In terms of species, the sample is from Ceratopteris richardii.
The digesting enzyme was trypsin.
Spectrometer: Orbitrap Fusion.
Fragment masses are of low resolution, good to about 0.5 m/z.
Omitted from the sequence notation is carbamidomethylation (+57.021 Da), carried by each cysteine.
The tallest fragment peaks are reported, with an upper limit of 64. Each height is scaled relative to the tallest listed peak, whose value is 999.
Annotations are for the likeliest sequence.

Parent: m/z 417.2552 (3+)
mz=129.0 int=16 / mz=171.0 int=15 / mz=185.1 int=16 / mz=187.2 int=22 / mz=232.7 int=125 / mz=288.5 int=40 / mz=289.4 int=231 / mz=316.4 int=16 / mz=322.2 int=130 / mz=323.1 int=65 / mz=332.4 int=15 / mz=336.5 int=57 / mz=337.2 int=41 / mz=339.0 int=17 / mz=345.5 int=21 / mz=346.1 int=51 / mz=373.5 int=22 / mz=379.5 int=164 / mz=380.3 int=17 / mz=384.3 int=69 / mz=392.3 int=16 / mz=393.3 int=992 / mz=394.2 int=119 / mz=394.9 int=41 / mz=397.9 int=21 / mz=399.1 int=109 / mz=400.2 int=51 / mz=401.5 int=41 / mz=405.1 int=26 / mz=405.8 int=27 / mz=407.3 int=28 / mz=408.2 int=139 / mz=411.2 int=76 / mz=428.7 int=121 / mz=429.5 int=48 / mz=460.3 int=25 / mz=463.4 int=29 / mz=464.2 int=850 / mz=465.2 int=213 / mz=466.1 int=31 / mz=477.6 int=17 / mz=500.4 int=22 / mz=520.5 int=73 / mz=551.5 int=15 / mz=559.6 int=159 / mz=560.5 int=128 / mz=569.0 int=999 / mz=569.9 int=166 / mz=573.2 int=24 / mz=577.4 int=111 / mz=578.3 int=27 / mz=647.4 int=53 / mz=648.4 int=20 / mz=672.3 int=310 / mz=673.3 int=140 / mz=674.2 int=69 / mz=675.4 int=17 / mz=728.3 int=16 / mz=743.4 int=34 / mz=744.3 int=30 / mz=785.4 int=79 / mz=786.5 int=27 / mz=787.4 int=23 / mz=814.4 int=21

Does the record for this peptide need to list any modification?
No, nothing to report.

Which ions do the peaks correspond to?
460.3 is y4; 520.5 is y9++; 569.0 is y10++

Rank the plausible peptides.
IPDHLTLSLLK [98%]

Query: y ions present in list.
y4, y9 and y10.